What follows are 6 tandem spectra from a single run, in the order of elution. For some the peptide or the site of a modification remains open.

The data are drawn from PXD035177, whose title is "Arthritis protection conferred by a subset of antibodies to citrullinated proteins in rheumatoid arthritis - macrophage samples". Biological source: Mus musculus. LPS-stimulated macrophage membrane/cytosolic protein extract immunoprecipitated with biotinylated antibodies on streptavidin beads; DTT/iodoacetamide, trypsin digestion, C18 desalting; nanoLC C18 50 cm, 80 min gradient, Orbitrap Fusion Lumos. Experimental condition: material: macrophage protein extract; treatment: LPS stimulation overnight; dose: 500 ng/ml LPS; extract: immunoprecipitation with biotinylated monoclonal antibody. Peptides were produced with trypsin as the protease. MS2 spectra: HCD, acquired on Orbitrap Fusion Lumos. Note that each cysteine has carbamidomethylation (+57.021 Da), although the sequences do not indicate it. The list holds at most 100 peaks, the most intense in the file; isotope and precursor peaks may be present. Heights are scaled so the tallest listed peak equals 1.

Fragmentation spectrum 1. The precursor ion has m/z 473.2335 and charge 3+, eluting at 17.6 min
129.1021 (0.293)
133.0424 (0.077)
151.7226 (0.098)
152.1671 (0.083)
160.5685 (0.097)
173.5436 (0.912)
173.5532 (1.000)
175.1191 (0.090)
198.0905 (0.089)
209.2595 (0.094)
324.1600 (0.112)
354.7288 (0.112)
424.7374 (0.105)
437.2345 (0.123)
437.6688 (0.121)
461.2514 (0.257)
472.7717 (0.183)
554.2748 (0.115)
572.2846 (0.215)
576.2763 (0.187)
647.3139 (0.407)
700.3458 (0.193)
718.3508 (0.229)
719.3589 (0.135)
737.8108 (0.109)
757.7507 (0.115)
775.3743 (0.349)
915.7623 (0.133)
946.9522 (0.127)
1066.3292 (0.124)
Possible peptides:
1. KWEQAGAAEHYK [90%]
Elemental formula: C64H92N18O19
Labelled peaks: y1-H2O = 129.1021, y5(2+) = 324.1600, b4-H2O = 554.2748, b4 = 572.2846, y4 = 576.2763, y5 = 647.3139, b6 = 700.3458, y6 = 718.3508, y6 iso1 = 719.3589, y7 = 775.3743

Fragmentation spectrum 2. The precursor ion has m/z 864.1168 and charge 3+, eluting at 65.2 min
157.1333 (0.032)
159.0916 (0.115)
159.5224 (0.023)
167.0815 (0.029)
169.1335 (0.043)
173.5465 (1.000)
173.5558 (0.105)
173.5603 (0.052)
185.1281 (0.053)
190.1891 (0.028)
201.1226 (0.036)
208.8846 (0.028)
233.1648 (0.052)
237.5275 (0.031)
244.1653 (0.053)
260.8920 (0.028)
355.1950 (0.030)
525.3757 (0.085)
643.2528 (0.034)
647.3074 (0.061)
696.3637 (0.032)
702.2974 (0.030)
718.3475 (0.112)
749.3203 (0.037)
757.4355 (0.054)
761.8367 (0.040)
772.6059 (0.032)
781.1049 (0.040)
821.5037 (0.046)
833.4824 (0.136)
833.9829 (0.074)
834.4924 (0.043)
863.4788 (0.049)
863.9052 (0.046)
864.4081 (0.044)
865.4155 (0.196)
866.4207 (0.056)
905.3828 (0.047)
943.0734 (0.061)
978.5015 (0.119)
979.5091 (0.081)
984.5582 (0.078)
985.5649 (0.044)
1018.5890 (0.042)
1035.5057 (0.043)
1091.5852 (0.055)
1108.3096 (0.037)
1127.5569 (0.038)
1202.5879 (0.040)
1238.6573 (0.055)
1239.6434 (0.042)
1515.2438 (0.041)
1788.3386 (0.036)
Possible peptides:
1. AILKVPEDPTQCFLLFANQTER [90%]
Elemental formula: C116H184N30O35S
Labelled peaks: a2 = 157.1333, b2 = 185.1281, b5 = 525.3757, y5 = 647.3074, y6 = 718.3475, y8 = 978.5015, y8 iso1 = 979.5091, y9 = 1091.5852, y10 = 1238.6573

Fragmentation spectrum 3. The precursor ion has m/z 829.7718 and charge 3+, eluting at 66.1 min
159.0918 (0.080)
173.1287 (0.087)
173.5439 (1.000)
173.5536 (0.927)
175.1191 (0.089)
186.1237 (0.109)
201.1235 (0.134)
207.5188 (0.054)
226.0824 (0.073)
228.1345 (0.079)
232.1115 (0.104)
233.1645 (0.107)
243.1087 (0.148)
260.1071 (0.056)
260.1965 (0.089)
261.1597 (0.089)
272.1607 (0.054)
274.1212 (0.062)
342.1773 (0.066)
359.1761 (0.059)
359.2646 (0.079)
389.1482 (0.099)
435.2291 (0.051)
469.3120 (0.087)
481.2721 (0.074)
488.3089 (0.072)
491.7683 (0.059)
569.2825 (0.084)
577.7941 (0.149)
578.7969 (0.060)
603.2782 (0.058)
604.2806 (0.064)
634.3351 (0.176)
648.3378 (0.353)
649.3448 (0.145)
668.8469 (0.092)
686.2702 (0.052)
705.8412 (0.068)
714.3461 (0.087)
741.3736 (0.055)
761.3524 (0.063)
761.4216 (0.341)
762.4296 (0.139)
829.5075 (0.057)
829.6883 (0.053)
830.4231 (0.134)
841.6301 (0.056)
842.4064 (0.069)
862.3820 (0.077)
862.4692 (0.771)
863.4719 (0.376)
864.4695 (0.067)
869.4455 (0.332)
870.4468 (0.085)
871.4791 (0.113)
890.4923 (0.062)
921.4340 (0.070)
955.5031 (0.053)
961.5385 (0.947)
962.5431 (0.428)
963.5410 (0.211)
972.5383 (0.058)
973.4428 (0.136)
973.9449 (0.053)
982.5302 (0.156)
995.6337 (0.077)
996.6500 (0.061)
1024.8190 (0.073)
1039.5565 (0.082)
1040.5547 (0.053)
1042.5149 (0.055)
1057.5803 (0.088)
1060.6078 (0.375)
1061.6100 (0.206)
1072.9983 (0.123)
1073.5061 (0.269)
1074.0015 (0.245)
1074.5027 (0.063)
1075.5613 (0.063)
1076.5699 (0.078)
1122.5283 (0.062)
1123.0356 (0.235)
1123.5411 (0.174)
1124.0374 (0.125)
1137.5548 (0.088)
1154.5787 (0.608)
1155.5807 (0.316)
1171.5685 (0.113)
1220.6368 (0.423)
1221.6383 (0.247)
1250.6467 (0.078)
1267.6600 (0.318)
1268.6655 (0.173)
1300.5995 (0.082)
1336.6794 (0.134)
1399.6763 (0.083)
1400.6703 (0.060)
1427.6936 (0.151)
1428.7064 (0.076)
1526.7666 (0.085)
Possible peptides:
1. KLNLGNNDLGDLCVVTLCEVLK [99%]
Elemental formula: C106H183N29O35S2
Labelled peaks: internal VT-CO = 173.1287, internal VT = 201.1235, internal LN = 228.1345, internal CV-CO = 232.1115, internal CV = 260.1071, y2 = 260.1965, internal LC = 274.1212, internal CVV = 359.1761, y3 = 359.2646, internal DLC = 389.1482, b8(2+) = 435.2291, b4 = 469.3120, y8(2+) = 481.2721, y4 = 488.3089, b9(2+) = 491.7683, b11-NH3(2+) = 569.2825, b11(2+) = 577.7941, b12(2+) = 634.3351, y5 = 648.3378, y5 iso1 = 649.3448, b13-NH3(2+) = 705.8412, b13(2+) = 714.3461, y6 = 761.4216, y6 iso1 = 762.4296, y7 = 862.4692, y7 iso1 = 863.4719, y7 iso2 = 864.4695, b8 = 869.4455, b8 iso1 = 870.4468, y8 = 961.5385, y8 iso1 = 962.5431, y8 iso2 = 963.5410, b9 = 982.5302, b10 = 1039.5565, b10 iso1 = 1040.5547, y9 = 1060.6078, y9 iso1 = 1061.6100, b11-NH3 = 1137.5548, b11 = 1154.5787, b11 iso1 = 1155.5807, y10 = 1220.6368, y10 iso1 = 1221.6383, b12-NH3 = 1250.6467, b12 = 1267.6600, b12 iso1 = 1268.6655, b13 = 1427.6936, b13 iso1 = 1428.7064, b14 = 1526.7666

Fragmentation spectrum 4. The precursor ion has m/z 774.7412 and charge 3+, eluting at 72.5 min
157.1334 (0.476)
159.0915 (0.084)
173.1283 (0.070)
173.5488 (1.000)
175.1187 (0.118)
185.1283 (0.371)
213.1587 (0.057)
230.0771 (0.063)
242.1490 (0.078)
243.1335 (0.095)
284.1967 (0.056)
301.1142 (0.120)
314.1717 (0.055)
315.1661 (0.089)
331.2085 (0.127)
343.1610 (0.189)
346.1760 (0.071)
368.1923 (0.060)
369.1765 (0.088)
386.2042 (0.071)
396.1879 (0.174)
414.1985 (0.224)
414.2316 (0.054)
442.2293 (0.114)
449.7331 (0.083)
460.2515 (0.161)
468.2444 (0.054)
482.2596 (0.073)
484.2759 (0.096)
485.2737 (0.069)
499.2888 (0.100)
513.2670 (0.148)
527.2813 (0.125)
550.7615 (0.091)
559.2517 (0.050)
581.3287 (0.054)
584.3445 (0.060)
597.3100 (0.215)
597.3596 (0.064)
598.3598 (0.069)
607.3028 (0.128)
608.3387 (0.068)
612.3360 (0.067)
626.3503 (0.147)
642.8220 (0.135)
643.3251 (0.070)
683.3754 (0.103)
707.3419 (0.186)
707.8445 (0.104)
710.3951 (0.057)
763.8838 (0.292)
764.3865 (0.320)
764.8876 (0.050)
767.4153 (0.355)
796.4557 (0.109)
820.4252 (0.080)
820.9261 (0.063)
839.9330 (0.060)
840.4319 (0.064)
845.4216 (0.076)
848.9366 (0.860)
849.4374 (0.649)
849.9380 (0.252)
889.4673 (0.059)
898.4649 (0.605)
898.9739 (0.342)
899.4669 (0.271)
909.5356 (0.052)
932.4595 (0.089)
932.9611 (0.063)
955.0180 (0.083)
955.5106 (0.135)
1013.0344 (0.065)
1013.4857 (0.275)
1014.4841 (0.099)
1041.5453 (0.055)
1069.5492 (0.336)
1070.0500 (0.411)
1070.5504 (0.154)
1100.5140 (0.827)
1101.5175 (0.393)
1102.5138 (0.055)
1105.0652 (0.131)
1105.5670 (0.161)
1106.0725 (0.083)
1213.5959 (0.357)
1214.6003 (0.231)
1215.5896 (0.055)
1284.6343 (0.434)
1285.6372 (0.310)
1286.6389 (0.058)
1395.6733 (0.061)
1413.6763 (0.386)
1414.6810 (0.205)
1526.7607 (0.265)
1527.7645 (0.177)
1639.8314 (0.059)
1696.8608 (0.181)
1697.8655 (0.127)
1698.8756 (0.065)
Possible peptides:
1. LAGGDLVGLLEALSDMGLHEGVR [99%]
Elemental formula: C100H168N28O33S
Labelled peaks: a2 = 157.1334, y1 = 175.1187, b2 = 185.1283, internal LV = 213.1587, internal GGD = 230.0771, b3 = 242.1490, internal LE = 243.1335, internal GLL = 284.1967, internal AGGD = 301.1142, internal LEA = 314.1717, y3 = 331.2085, internal GGDL = 343.1610, a5 = 386.2042, b5-H2O = 396.1879, b5 = 414.1985, y8(2+) = 449.7331, y4 = 460.2515, a6 = 499.2888, b6 = 527.2813, y10(2+) = 550.7615, y5 = 597.3100, a7 = 598.3598, y11(2+) = 607.3028, b7-H2O = 608.3387, b7 = 626.3503, y12(2+) = 642.8220, y12(2+) iso1 = 643.3251, b8 = 683.3754, y13(2+) = 707.3419, y13(2+) iso1 = 707.8445, y6 = 710.3951, y14(2+) = 763.8838, y14(2+) iso1 = 764.3865, y14(2+) iso2 = 764.8876, y7 = 767.4153, b9 = 796.4557, y15(2+) = 820.4252, y15(2+) iso1 = 820.9261, y16-H2O(2+) = 839.9330, y16-H2O(2+) iso1 = 840.4319, y16(2+) = 848.9366, y16(2+) iso1 = 849.4374, y16(2+) iso2 = 849.9380, y17-H2O(2+) = 889.4673, b10 = 909.5356, y18(2+) = 955.0180, y9 = 1013.4857, y9 iso1 = 1014.4841, y21(2+) = 1069.5492, y21(2+) iso1 = 1070.0500, y21(2+) iso2 = 1070.5504, y10 = 1100.5140, y10 iso1 = 1101.5175, y10 iso2 = 1102.5138, y22(2+) = 1105.0652, y22(2+) iso1 = 1105.5670, y22(2+) iso2 = 1106.0725, y11 = 1213.5959, y11 iso1 = 1214.6003, y12 = 1284.6343, y12 iso1 = 1285.6372, y12 iso2 = 1286.6389, y13-H2O = 1395.6733, y13 = 1413.6763, y13 iso1 = 1414.6810, y14 = 1526.7607, y14 iso1 = 1527.7645, y15 = 1639.8314, y16 = 1696.8608, y16 iso1 = 1697.8655, y16 iso2 = 1698.8756

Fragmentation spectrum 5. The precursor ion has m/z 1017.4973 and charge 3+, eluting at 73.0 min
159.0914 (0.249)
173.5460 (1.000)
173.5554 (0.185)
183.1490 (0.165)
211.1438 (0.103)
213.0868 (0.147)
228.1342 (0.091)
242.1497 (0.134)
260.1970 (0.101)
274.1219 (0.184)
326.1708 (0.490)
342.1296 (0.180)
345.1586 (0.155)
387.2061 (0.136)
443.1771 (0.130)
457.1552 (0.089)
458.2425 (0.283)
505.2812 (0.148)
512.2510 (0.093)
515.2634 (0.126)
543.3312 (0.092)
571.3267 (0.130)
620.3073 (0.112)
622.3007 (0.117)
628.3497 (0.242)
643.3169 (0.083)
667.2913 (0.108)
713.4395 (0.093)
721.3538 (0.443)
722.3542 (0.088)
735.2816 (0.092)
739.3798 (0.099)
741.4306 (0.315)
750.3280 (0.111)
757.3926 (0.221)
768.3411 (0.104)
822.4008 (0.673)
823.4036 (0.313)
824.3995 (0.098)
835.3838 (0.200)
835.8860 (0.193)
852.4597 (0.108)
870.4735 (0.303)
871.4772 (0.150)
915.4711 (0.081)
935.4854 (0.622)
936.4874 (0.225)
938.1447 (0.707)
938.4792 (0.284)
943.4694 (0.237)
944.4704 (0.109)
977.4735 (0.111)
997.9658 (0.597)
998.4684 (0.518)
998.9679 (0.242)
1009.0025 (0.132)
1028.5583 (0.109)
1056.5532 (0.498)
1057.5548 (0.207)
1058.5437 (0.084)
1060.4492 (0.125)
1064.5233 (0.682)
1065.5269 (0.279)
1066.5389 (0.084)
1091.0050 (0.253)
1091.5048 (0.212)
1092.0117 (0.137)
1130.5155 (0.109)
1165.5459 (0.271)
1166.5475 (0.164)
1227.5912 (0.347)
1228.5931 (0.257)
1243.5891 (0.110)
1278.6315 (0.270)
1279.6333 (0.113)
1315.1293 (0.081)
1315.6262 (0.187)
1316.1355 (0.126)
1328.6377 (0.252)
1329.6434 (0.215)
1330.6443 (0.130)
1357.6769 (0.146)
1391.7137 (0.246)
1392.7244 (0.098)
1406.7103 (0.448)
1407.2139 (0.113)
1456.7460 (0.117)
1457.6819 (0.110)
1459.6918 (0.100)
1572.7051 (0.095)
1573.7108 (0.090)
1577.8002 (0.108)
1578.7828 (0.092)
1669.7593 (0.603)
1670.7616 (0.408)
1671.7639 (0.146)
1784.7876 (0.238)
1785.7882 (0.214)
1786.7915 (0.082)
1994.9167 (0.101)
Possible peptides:
1. LCLALGIEWPIDPDETYELTTDNMLK [99%]
Elemental formula: C136H212N30O45S2
Labelled peaks: imm W = 159.0914, internal PI-CO = 183.1490, internal PI = 211.1438, internal DP = 213.0868, internal ALG = 242.1497, y2 = 260.1970, b2 = 274.1219, internal PID = 326.1708, internal PDE = 342.1296, internal CLA = 345.1586, b3 = 387.2061, internal PDET = 443.1771, internal DPDE = 457.1552, b4 = 458.2425, y4 = 505.2812, internal WPID = 512.2510, a5 = 543.3312, b5 = 571.3267, y5 = 620.3073, b6 = 628.3497, internal PIDPDE = 667.2913, a7 = 713.4395, y6 = 721.3538, y6 iso1 = 722.3542, internal PDETYE = 735.2816, b7 = 741.4306, y7 = 822.4008, y7 iso1 = 823.4036, y7 iso2 = 824.3995, y14(2+) = 835.3838, y14(2+) iso1 = 835.8860, b8-H2O = 852.4597, b8 = 870.4735, b8 iso1 = 871.4772, y8 = 935.4854, y8 iso1 = 936.4874, y17(2+) = 997.9658, y17(2+) iso1 = 998.4684, y17(2+) iso2 = 998.9679, a9 = 1028.5583, b9 = 1056.5532, b9 iso1 = 1057.5548, y9 = 1064.5233, y9 iso1 = 1065.5269, y9 iso2 = 1066.5389, y18(2+) = 1091.0050, y18(2+) iso1 = 1091.5048, y18(2+) iso2 = 1092.0117, y10 = 1227.5912, y10 iso1 = 1228.5931, y11 = 1328.6377, y11 iso1 = 1329.6434, y11 iso2 = 1330.6443, y12 = 1457.6819, y13 = 1572.7051, y13 iso1 = 1573.7108, y14 = 1669.7593, y14 iso1 = 1670.7616, y14 iso2 = 1671.7639, y15 = 1784.7876, y15 iso1 = 1785.7882, y15 iso2 = 1786.7915, y17 = 1994.9167

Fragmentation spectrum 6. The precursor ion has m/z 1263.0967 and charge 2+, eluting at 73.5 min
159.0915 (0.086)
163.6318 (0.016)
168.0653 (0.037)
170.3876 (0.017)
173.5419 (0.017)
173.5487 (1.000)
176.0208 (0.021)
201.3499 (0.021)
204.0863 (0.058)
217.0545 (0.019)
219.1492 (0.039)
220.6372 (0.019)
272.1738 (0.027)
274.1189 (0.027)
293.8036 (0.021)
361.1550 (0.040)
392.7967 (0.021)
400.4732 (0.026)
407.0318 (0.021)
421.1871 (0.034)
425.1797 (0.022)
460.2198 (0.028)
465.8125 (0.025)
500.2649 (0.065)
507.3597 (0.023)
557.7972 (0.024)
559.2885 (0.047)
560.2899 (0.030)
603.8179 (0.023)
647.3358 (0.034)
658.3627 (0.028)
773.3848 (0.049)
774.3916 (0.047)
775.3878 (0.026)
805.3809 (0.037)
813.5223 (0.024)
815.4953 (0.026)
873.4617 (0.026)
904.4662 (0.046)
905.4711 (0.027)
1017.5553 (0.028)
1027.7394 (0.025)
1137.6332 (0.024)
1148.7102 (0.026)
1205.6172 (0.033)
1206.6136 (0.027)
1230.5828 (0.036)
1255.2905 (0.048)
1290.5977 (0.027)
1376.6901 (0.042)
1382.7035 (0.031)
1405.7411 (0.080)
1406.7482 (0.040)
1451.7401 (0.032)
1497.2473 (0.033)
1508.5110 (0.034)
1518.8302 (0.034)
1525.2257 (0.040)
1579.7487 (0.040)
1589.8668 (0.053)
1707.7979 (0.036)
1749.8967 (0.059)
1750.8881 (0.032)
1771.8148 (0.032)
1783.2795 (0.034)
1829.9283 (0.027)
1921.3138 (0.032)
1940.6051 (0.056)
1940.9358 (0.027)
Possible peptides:
1. ESESAPGDFSLSVKFGNDVQHFK [60%]
2. something unlisted [40%]
Labelled peaks: y4 = 559.2885, y4 iso1 = 560.2899, y5 = 658.3627, y6 = 773.3848, y6 iso1 = 774.3916, y6 iso2 = 775.3878, y12 = 1405.7411, y12 iso1 = 1406.7482, y13 = 1518.8302